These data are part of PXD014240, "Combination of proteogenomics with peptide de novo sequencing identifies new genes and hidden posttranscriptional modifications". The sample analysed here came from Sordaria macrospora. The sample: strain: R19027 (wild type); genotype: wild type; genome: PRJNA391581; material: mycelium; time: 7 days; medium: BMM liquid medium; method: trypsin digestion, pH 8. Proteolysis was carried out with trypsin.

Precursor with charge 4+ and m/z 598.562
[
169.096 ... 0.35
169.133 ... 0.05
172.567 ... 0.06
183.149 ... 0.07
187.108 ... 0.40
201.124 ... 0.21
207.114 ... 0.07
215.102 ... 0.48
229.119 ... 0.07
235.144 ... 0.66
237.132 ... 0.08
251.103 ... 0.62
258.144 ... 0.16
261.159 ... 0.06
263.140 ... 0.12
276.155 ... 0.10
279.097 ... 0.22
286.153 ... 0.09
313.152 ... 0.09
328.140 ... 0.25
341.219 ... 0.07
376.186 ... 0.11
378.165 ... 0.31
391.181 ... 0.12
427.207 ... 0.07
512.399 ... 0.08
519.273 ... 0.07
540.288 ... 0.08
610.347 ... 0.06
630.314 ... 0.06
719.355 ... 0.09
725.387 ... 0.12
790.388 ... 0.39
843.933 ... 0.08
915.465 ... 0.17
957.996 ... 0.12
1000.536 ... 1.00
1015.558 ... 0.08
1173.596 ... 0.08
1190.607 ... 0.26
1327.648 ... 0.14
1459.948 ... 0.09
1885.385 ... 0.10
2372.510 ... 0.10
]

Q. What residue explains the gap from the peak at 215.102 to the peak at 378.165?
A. Subtraction gives 163.063, which matches the residue mass of tyrosine (Y) (163.063).

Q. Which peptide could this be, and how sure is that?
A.
#1 VDYVDLFLVHW[Trp->Kynurenin]PIAAEKDEK (90%)

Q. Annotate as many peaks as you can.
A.
1000.54  y_9
235.14  internal YV-CO
251.10  internal DY-CO
215.10  b_2
187.11  a_2
790.39  y_7
378.17  b_3
1190.61  y_10
328.14  internal HW[Trp->Kynurenin]
279.10  internal DY
201.12  internal DL-CO
258.14  y_2-H2O
1327.65  y_11
958.00  y_16++
391.18  y_3
263.14  internal YV
376.19  internal DLF
276.16  y_2
719.36  y_6
1173.60  y_10-NH3
237.13  internal VH
843.93  y_14++
540.29  internal LVHW[Trp->Kynurenin]
229.12  internal DL
519.27  y_4
427.21  internal VHW[Trp->Kynurenin]
630.31  y_5-H2O
261.16  internal LF